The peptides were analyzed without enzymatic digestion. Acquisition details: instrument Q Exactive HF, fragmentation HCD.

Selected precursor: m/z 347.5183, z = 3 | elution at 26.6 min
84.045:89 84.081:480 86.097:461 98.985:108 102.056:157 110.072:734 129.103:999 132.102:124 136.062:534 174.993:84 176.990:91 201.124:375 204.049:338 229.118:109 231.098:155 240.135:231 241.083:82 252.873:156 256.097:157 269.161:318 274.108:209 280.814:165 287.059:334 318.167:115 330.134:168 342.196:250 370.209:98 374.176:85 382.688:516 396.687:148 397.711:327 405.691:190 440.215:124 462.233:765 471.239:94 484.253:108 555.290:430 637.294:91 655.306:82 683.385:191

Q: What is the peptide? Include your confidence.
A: VEEKANTHL - 99%

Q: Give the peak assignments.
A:
y8-H2O²⁺ 462.233
imm. H 110.072
imm. K-NH3 84.081
imm. L/I 86.097
y5 555.290
a2 201.124
y7-H2O²⁺ 397.711
y2 269.161
y6²⁺ 342.196
y6 683.385
imm. E 102.056
y1 132.102
b2 229.118
y4 484.253
y3 370.209
y8²⁺ 471.239
imm. E-H2O 84.045

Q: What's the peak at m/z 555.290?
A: m/z 555.290 is identified as y5, representing the last 5 residues (ANTHL), charge 1+.

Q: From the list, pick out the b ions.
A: b2.

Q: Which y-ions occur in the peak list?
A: y1, y2, y3, y4, y5, y6 and y8.

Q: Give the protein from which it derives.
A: Tetratricopeptide repeat protein 19, mitochondrial (TTC19, Q6DKK2), residues 226 to 234.